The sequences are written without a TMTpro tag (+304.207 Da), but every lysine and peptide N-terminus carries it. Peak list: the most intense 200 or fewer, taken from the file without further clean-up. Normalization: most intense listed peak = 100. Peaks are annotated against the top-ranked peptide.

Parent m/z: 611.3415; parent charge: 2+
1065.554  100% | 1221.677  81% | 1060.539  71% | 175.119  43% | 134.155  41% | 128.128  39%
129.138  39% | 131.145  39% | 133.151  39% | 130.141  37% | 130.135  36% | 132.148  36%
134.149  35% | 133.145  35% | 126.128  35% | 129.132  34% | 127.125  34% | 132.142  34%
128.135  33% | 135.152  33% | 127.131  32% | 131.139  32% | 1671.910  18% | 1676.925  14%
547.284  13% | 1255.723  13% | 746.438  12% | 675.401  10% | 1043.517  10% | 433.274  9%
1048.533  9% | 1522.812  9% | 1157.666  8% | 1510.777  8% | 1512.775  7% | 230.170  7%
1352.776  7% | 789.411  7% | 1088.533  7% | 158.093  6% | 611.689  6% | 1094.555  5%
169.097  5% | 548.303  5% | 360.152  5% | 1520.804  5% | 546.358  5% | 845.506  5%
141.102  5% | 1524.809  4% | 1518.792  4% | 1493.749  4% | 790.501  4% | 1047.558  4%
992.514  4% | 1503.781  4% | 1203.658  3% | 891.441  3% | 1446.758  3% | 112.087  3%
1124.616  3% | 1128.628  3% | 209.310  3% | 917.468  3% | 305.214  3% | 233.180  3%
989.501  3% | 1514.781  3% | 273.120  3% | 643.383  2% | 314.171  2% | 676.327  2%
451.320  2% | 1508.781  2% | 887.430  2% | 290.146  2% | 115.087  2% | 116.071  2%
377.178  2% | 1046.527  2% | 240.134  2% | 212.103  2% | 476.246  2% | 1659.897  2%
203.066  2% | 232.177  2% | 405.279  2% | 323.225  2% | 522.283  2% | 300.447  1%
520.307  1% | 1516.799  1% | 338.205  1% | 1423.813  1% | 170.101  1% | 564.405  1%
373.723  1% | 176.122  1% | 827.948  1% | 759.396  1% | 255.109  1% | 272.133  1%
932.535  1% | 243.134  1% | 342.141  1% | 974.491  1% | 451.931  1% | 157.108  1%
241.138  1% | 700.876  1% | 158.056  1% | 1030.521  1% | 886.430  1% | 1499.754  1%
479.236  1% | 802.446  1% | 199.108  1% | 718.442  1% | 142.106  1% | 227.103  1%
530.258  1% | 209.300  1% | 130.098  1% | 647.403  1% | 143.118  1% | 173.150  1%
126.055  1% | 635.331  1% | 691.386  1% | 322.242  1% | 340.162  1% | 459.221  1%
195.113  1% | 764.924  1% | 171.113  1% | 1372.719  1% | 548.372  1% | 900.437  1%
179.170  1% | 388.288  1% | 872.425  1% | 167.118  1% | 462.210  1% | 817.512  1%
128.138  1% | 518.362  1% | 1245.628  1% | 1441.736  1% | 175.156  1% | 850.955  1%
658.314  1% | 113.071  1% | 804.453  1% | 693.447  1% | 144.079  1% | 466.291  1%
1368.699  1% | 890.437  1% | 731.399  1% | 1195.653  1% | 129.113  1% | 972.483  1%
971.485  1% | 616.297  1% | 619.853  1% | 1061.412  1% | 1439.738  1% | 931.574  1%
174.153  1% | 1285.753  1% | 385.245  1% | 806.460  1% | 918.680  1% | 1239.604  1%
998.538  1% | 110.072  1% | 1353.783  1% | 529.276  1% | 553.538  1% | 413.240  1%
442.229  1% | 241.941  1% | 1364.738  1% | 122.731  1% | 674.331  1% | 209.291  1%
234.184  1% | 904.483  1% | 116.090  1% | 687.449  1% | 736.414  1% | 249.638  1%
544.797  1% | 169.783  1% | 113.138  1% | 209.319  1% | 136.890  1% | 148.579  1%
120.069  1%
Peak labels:
175.12 → y1
290.15 → y2
377.18 → y3
476.25 → y4
547.28 → y5
676.33 → y6
789.41 → y7
433.27 → b1
546.36 → b2
675.40 → b3
746.44 → b4
845.51 → b5
932.54 → b6
1047.56 → b7
157.11 → y1-H2O
158.09 → y1-NH3
272.13 → y2-H2O
273.12 → y2-NH3
360.15 → y3-NH3
459.22 → y4-NH3
529.28 → y5-H2O
530.26 → y5-NH3
658.31 → y6-H2O
405.28 → a1
518.36 → a2
647.40 → a3
718.44 → a4
817.51 → a5
1221.68 → precursor
314.17 → int. LEA
413.24 → int. LEAV
112.09 → R-NH3 immonium
129.11 → R immonium
305.21 → intact tag
126.13 → tag reporter
127.13 → tag reporter
127.13 → tag reporter
128.13 → tag reporter
128.14 → tag reporter
128.14 → tag reporter
129.13 → tag reporter
129.14 → tag reporter
130.14 → tag reporter
130.14 → tag reporter
131.14 → tag reporter
131.15 → tag reporter
132.14 → tag reporter
132.15 → tag reporter
133.15 → tag reporter
133.15 → tag reporter
134.15 → tag reporter
134.16 → tag reporter
135.15 → tag reporter
176.12 → y1 isotope
Peptide call: QLEAVSDR
P(correct): 99%
Not ruled out: n/a
Chemical formula: C45[13C]7H89N13[15N]2O18 | Matched intensity: 65% | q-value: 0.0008 | Protein: Ubiquinone biosynthesis monooxygenase COQ6, mitochondrial (COQ6, Q9Y2Z9) | Position in protein: 155-162 | Protein's organism: Homo sapiens | Observed mass: 1220.668 Da

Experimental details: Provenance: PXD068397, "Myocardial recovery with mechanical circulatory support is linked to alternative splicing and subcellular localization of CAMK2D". The sample was sourced from Homo sapiens. Protease for the digest: trypsin. These spectra were measured on Q Exactive HF-X. Charge deconvolution was applied to those fragments whose charge was readable.